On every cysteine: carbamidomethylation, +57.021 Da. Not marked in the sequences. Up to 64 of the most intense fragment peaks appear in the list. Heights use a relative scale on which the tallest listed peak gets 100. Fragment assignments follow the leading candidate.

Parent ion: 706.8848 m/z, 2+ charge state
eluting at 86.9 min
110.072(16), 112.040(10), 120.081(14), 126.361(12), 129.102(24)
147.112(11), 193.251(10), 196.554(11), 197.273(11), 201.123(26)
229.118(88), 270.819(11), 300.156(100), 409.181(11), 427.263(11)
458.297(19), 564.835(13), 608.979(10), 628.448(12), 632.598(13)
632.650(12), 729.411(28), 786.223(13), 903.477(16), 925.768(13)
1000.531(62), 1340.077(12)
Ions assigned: 147.112 y1, 458.297 y4, 729.411 y7, 903.477 y9, 1000.531 y10, 229.118 b2, 300.156 b3, 129.102 y1-H2O, 201.123 a2
Candidates, best first:
  DLALPSSPSSPLTK	99%
Formula: C62H105N15O22
Intensity explained: 64%
Bonds covered: 7 of 13
Organism: Sparus aurata
Neutral mass: 1411.755 Da

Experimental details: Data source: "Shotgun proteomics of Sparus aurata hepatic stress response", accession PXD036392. Material from Sparus aurata was analysed. Proteins were subjected to digestion with trypsin. Source instrument: Q Exactive.